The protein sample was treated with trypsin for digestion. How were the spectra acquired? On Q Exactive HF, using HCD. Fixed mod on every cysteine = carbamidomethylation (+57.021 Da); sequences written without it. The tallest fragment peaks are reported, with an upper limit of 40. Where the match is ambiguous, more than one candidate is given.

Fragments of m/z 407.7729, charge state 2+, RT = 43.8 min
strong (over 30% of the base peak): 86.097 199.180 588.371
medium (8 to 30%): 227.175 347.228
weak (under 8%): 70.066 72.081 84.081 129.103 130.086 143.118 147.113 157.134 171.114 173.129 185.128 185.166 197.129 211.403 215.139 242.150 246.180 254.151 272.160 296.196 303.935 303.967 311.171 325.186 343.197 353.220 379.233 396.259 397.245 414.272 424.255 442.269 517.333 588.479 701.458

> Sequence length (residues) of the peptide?
It has 8 residues.

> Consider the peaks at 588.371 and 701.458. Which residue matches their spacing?
The gap equals 113.087 and corresponds to leucine or isoleucine (L/I), which has a residue mass of 113.084.

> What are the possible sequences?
{"LLAGITVK": "near certain"}

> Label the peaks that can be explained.
72.081 (immonium V) | 84.081 (immonium K-17) | 86.097 (immonium L/I) | 129.103 (y1-18) | 130.086 (y1-17) | 143.118 (internal GI-28) | 147.113 (y1) | 157.134 (internal LA-28) | 171.114 (internal GI) | 185.128 (internal LA) | 197.129 (internal IT-18) | 199.180 (a2) | 215.139 (internal IT) | 227.175 (b2) | 242.150 (internal LAG) | 246.180 (y2) | 254.151 (internal GIT-18) | 272.160 (internal GIT) | 343.197 (internal AGIT) | 347.228 (y3) | 517.333 (y5) | 588.371 (y6) | 701.458 (y7)

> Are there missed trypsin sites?
There are none.

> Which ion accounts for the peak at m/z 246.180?
That peak, m/z 246.180, is y2: the last 2 residues (VK), charge 1+.

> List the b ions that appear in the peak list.
b2.

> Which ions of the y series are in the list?
y1, y2, y3, y5, y6 and y7.